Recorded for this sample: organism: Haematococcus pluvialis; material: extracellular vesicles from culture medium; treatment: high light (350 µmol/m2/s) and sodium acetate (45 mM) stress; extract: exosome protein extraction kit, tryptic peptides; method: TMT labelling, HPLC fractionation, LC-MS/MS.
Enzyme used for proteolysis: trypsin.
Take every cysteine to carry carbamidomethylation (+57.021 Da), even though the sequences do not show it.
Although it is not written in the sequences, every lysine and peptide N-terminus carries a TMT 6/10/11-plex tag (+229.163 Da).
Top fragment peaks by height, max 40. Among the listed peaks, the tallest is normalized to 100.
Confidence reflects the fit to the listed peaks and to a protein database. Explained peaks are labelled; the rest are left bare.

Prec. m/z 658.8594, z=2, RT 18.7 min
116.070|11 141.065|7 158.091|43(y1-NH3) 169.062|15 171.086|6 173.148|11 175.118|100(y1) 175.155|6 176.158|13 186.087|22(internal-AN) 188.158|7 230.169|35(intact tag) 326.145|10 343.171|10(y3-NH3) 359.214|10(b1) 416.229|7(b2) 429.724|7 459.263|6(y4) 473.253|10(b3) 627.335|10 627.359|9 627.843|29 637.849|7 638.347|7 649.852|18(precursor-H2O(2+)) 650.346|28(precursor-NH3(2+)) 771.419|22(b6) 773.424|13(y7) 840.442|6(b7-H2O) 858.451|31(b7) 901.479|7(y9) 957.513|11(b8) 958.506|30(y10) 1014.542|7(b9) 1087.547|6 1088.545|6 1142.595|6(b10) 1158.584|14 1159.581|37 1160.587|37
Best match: EGGANLSVGQR (almost certain)
Mods: only the fixed ones | Chemical formula: C51[13C]4H94N17[15N]O19 | Calculated monoisotopic mass: 1315.7047 Da | Mass error: -0.4 ppm | Share of listed intensity explained: 62% | Source protein: ATP-binding cassette transporter (HaLaN_11904, A0A699YZC2) | Position in protein: 53-63